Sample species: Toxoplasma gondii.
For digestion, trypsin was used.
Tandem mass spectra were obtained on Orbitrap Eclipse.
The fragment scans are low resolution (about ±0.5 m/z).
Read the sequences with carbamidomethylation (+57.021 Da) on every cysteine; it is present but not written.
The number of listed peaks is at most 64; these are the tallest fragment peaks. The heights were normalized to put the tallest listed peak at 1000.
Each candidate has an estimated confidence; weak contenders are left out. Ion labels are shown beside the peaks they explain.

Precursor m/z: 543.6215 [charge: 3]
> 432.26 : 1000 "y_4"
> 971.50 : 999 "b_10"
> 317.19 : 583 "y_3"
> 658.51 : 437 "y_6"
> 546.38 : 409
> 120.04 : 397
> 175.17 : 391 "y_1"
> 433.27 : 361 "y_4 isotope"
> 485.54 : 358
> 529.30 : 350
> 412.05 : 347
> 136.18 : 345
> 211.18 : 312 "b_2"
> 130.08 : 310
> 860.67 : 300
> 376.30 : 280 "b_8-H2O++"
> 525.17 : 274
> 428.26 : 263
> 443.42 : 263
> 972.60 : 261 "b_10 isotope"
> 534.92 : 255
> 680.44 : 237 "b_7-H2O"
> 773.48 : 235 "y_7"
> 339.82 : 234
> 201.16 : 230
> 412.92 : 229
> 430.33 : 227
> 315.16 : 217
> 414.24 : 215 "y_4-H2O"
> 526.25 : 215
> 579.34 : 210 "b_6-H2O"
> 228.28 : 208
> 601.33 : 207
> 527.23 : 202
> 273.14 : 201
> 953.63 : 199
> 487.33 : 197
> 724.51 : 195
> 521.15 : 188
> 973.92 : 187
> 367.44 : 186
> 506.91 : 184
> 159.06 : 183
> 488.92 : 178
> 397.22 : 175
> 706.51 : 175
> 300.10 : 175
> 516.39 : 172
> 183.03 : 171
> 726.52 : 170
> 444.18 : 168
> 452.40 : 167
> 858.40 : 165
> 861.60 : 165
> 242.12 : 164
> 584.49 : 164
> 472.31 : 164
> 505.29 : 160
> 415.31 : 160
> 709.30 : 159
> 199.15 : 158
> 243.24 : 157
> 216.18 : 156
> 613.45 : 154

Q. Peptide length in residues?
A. The peptide is 16 residues long.

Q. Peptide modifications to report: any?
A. No reportable modification.

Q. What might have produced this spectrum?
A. LPLEGSTASDIIDAAR
Match confidence: near certain, 99%

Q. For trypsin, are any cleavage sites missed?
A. Missed cleavages: none.

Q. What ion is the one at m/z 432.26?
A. Peak at m/z 432.26, assigned y_4: the last 4 residues (DAAR), charge 1+.

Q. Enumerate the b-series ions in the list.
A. b2 and b10.